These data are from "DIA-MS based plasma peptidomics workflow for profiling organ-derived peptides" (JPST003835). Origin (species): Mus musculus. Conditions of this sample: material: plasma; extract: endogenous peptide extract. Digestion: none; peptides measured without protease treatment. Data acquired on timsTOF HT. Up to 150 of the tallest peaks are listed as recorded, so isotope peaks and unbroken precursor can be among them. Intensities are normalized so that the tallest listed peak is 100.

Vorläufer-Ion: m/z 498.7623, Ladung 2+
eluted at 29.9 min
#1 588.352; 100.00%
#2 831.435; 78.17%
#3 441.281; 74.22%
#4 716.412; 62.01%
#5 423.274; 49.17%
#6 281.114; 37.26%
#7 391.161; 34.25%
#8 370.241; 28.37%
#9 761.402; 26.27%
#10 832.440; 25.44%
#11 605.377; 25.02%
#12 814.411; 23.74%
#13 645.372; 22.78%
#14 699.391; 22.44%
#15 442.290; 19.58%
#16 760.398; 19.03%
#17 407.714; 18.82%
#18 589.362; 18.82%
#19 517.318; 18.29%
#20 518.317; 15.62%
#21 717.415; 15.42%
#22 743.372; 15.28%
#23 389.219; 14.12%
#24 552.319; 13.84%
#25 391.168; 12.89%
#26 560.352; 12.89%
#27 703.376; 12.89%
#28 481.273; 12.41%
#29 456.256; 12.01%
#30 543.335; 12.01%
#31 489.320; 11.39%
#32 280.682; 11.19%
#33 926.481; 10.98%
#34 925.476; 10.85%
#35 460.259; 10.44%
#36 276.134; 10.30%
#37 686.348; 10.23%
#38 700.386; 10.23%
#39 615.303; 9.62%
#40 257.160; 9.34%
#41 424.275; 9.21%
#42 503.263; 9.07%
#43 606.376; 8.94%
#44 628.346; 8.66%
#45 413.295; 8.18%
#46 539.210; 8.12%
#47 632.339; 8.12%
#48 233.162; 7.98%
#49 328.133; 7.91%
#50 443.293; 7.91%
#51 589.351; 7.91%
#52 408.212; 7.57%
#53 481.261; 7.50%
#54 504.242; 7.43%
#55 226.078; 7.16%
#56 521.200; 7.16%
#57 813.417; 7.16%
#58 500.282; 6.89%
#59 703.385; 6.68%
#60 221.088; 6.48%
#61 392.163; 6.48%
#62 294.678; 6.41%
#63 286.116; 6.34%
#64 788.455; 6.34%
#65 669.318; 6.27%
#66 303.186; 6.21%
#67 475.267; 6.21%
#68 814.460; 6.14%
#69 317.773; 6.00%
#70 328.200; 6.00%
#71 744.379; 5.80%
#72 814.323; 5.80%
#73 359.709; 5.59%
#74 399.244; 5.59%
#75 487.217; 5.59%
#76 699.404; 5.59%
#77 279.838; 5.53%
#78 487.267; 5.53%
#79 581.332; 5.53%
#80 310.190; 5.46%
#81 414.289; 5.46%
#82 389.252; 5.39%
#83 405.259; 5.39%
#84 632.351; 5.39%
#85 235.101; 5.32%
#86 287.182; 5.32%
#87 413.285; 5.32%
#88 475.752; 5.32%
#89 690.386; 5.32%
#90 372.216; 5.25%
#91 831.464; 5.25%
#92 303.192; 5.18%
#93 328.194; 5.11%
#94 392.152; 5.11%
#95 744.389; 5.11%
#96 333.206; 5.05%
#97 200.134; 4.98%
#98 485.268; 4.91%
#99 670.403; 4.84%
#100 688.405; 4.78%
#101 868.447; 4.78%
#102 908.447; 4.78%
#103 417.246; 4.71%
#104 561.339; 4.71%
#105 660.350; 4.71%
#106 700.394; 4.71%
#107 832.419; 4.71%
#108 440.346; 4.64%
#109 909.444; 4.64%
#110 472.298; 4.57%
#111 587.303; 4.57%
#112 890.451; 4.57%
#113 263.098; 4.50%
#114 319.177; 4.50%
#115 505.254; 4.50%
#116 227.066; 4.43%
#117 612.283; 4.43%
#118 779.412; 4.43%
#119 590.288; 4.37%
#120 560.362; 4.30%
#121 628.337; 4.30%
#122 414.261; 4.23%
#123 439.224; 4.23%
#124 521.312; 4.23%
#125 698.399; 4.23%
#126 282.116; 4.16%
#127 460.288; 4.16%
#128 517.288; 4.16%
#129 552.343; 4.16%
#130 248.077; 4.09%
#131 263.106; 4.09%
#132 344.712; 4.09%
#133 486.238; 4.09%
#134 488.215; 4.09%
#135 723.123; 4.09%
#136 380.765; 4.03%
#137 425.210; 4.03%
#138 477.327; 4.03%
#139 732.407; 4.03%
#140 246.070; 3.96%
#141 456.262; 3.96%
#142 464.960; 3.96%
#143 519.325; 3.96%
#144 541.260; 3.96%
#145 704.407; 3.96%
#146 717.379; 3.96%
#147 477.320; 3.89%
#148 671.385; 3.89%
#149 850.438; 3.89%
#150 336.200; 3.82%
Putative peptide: AGAKLFQDF (99%)
Modifications: none; Chemical formula: C47H69N11O13; Calculated monoisotopic mass: 995.5076 Da; Matched intensity: 48%; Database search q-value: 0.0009; Measured neutral mass: 995.510 Da
Fragment ions:
  281.11 y2
  669.32 y5
  868.45 y7
  925.48 y8
  328.20 b4
  441.28 b5
  588.35 b6
  294.68 b6^2+
  716.41 b7
  831.44 b8
  263.10 y2-H2O
  391.16 y3-H2O
  392.15 y3-NH3
  539.21 y4-NH3
  779.41 y6-H2O
  850.44 y7-H2O
  908.45 y8-NH3
  310.19 b4-H2O
  423.27 b5-H2O
  698.40 b7-H2O
  699.39 b7-NH3
  813.42 b8-H2O
  814.41 b8-NH3
  407.71 b8-NH3^2+
  413.29 a5
  560.35 a6
  257.16 int(GAK)
  276.13 int(FQ)
  389.22 int(LFQ)
  389.25 int(KLF)
  460.29 int(AKLF)
  504.24 int(LFQD)
  282.12 y2 M+1
  392.16 y3-H2O M+1
  408.21 b8-NH3^2+ M+1
  424.28 b5-H2O M+1
  589.35 b6 M+1
  700.39 b7-NH3 M+1
  717.42 b7 M+1
  832.44 b8 M+1
  909.44 y8-NH3 M+1
  926.48 y8 M+1